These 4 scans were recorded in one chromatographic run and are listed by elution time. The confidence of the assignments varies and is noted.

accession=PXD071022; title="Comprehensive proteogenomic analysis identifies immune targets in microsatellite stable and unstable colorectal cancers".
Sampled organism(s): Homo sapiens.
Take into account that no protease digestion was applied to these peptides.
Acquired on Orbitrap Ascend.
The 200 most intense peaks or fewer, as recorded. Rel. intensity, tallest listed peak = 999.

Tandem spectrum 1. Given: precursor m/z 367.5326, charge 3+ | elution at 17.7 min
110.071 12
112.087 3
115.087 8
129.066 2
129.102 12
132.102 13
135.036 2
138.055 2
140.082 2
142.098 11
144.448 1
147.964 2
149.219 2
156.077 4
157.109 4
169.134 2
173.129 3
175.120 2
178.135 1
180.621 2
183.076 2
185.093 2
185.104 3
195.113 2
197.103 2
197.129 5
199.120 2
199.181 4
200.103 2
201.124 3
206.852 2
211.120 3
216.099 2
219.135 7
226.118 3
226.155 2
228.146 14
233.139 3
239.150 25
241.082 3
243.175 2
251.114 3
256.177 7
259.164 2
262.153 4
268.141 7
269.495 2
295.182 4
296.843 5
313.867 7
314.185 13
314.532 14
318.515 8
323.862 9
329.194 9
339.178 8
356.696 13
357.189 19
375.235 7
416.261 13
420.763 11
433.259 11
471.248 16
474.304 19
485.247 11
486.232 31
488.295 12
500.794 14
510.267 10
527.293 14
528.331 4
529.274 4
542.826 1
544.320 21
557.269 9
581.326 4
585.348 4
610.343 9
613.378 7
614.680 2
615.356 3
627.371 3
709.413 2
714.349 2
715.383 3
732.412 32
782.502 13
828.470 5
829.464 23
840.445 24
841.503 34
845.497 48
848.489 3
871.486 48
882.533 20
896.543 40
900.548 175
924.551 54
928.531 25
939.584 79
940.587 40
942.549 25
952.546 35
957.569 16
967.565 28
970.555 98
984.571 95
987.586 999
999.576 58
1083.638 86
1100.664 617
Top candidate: RAEEAQRQL
Assignment confidence: 90%
Modifications: none
Elemental formula: C44H77N17O16
Mass error: +2.3 ppm
Share of listed intensity explained: 5%
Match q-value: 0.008
Labelled peaks:
486.23	b(4)
544.32	y(4)
357.19	b(3)
228.15	b(2)
527.29	y(4)-NH3
132.10	y(1)
416.26	y(3)
485.25	b(8) 2+
329.19	a(3)
557.27	b(5)
339.18	b(3)-H2O
529.27	a(5)
112.09	imm R-NH3
211.12	b(2)-NH3
615.36	y(5)

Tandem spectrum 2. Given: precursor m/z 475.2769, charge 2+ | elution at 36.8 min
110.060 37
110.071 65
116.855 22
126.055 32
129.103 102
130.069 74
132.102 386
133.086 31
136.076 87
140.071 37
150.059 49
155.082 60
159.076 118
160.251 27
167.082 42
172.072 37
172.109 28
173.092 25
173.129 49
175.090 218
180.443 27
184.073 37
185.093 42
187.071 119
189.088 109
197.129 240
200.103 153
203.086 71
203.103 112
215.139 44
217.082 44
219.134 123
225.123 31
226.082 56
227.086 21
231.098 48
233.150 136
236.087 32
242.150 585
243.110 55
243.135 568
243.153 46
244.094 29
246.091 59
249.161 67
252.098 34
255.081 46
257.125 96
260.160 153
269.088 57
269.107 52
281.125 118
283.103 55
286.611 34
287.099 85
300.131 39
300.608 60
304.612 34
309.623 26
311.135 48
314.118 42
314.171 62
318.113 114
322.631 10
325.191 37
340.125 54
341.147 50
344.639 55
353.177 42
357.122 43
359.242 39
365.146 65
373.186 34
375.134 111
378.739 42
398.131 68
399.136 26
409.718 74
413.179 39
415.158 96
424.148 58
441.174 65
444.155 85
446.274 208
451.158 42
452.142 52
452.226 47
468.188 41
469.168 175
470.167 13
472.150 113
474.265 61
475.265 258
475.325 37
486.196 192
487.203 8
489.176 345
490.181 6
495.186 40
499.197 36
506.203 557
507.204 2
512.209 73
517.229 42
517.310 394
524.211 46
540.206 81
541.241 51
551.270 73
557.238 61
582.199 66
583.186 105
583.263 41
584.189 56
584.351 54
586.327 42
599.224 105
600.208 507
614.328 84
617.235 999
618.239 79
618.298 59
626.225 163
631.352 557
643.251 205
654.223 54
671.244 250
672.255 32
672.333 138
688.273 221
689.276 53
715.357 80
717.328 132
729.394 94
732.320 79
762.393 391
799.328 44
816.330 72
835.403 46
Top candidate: no reliable match
A peptide near this m/z would explain some peaks: MADGNQAQL, charge 2, m/z 474.22; its peaks: y(1) 132.10, b(2) 203.09, y(2) 260.16, b(3) 318.11, b(4) 375.13, b(5) 489.18, b(6) 617.24, b(7) 688.27, b(8) 816.33

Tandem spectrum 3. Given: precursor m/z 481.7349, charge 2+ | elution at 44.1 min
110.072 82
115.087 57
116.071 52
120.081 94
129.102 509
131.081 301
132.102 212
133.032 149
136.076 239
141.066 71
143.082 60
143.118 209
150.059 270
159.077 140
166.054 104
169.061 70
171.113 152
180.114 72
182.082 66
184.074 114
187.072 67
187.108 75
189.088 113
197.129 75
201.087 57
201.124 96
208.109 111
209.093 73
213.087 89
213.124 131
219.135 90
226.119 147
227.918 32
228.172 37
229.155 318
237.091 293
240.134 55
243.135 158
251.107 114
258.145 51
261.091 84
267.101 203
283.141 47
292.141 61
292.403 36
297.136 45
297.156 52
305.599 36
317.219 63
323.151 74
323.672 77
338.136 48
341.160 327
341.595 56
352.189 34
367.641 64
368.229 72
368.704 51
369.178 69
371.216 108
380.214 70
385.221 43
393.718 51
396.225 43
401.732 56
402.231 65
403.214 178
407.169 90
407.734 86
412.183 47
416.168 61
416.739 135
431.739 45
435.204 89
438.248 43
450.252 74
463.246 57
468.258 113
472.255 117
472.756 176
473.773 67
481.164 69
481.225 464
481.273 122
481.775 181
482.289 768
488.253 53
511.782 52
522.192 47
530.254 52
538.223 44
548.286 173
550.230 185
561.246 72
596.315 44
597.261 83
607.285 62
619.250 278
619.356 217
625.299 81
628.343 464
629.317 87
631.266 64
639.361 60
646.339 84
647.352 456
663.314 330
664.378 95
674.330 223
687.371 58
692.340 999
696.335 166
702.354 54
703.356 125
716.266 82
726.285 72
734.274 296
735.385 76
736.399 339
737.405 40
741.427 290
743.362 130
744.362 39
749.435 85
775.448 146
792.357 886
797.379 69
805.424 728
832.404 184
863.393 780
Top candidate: VAELDREM
Assignment confidence: 98%
Modifications: none
Elemental formula: C39H67N11O15S
Mass error: +1.4 ppm
Share of listed intensity explained: 16%
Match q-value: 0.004
Labelled peaks:
792.36	y(6)
863.39	y(7)
663.31	y(5)
150.06	y(1)
143.12	a(2)
550.23	y(4)
171.11	b(2)
435.20	y(3)
261.09	y(2)-H2O

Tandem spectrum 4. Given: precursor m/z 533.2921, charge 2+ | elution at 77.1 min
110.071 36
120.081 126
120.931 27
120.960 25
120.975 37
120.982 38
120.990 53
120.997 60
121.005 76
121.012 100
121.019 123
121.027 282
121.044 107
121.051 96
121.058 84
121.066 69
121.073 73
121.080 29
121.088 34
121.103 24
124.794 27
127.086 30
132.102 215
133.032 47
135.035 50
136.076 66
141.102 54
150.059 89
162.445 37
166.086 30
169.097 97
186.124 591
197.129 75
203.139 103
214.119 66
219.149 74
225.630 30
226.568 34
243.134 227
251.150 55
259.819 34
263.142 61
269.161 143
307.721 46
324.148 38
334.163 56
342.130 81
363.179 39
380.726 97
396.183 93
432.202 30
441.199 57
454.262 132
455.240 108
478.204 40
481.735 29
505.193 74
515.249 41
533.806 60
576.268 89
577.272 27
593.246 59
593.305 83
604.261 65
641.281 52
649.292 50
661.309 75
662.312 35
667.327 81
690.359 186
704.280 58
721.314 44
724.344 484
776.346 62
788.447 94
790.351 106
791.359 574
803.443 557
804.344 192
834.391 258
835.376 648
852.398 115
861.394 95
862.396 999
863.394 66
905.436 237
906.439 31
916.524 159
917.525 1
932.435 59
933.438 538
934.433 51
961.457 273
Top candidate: none found